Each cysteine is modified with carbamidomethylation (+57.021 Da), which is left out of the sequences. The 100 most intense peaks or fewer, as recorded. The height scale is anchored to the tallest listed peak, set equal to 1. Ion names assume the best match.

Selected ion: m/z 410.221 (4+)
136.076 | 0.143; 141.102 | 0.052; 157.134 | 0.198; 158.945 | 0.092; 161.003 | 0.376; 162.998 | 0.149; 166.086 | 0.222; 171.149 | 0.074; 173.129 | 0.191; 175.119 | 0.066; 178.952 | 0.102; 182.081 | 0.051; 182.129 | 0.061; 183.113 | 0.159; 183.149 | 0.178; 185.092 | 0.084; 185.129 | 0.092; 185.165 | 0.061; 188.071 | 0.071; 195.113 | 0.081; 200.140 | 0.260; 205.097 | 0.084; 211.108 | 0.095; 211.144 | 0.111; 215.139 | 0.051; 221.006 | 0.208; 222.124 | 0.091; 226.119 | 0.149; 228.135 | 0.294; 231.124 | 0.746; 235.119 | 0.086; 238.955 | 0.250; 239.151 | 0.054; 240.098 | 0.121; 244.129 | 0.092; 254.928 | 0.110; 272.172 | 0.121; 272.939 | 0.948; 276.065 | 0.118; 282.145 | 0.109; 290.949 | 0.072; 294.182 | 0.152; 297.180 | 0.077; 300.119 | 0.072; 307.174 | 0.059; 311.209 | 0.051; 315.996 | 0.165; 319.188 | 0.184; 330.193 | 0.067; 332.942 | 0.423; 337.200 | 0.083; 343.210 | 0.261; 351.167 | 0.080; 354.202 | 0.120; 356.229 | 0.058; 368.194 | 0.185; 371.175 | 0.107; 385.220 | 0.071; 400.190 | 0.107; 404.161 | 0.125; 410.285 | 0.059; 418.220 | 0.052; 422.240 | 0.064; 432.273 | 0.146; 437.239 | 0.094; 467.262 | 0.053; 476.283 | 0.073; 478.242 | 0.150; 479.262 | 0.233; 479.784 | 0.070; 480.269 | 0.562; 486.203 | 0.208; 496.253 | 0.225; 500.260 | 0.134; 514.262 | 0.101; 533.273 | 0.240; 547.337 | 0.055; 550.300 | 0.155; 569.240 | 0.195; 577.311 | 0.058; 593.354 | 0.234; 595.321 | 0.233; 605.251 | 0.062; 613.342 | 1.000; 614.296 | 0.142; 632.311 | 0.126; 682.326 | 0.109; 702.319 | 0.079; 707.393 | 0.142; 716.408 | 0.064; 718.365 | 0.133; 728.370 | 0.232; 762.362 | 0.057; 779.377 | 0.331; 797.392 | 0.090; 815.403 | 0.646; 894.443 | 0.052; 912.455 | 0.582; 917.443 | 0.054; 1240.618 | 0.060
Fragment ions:
ion	m/z
y4	476.283
y6	728.370
y7	815.403
y8	912.455
b4	514.262
b5^2	307.174
y2-H2O	215.139
y7-H2O	797.392
y8-H2O	894.443
b2-H2O	240.098
b3-H2O	368.194
b3-NH3^2	185.092
b4-H2O	496.253
b5-H2O	595.321
internal PSD	300.119
internal KQV	356.229
internal QKQ	385.220
Candidate: EQKQVIPSDHRSTL, probability 99%
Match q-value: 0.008
Neutral mass: 1636.855 Da
Order taken from the database: E1-Q4, D9-H10, R11-L14

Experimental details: organism=Caenorhabditis elegans. Sample details: strain: syp-4::ha(ie29); gfp::cosa-1(meIs8); genotype: HA-tagged SYP-4, GFP-tagged COSA-1; material: meiotic nuclei from germline; time: young adult (48 hours after L1); medium: peptone-enriched nematode growth medium with E. coli OP50; treatment: bait: anti-HA antibody (SYP-4::HA); extract: anti-HA immunoprecipitation, in-gel digestion. Enzyme: chymotrypsin.